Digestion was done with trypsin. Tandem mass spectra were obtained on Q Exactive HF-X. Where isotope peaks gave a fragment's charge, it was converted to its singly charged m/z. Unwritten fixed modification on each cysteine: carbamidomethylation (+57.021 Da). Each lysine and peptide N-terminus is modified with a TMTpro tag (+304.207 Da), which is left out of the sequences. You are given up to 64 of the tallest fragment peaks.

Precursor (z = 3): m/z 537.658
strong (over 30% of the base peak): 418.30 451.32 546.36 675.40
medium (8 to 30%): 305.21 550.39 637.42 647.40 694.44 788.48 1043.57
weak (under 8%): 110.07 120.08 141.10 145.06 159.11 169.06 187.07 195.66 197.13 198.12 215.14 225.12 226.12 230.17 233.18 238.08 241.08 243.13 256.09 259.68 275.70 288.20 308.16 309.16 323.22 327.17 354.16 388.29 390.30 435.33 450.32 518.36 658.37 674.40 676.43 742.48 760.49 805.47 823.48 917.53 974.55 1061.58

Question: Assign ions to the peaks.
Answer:
145.06: GS internal
169.06: EG-H2O internal
187.07: EG internal
215.14: EL-CO internal
225.12: EL-H2O internal
243.13: EL internal
275.70: y2++
305.21: tag ion
390.30: a1+
418.30: b1+
451.32: y1+
518.36: a2+
546.36: b2+
550.39: y2+
637.42: y3+
647.40: a3+
658.37: b3-NH3+
675.40: b3+
676.43: y4-H2O+
694.44: y4+
760.49: a4+
788.48: b4+
805.47: y5-H2O+
823.48: y5+
917.53: b5+
974.55: b6+
1043.57: b7-H2O+
1061.58: b7+

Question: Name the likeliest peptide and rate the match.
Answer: {"LQELEGSVK": 0.99}

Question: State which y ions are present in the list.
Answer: y1, y2, y3, y4 and y5.

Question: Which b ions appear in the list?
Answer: b1, b2, b3, b4, b5, b6 and b7.

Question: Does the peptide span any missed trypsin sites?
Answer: Zero missed sites.

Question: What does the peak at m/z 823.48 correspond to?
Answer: The annotation at m/z 823.48 is y5+, which stands for the last 5 residues (EGSVK), charge 1+.